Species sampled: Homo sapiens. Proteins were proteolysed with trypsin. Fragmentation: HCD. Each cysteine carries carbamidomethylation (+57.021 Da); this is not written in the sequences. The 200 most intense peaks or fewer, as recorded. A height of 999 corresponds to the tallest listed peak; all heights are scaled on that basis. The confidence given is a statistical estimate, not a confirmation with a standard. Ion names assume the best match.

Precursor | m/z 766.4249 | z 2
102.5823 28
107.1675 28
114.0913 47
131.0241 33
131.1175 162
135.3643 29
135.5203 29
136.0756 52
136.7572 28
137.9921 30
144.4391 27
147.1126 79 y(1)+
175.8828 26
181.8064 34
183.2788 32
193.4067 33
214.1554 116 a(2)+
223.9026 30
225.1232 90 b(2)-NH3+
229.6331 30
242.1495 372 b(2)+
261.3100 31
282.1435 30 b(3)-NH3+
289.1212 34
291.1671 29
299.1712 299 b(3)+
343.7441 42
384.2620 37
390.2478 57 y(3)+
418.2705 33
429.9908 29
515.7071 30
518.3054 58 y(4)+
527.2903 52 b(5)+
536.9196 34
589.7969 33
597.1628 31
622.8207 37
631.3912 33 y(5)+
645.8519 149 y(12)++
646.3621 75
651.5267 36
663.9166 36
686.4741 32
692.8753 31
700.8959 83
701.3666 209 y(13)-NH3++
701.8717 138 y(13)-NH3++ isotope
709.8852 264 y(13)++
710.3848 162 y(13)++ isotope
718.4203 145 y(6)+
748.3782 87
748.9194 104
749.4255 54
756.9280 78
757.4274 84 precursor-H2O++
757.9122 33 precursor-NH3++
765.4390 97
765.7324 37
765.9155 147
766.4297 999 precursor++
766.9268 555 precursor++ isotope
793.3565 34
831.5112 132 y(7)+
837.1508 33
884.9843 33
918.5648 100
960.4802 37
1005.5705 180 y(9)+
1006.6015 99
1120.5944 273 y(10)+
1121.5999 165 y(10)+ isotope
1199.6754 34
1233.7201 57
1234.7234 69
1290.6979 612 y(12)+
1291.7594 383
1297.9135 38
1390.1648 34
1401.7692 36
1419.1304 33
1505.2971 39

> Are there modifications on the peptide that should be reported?
Negative.

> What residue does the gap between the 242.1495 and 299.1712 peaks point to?
The residue mass of glycine (G) is 57.0215, which matches the gap of 57.0217.

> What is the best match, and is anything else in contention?
* IQGLDSSLSLQSRK (0.99)

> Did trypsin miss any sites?
Total missed: 1 (after R13).

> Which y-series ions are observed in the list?
y1, y3, y4, y5, y6, y7, y9, y10, y12 and y13.

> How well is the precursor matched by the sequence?
Against the calculated m/z of 766.4256, the error is -0.9 ppm.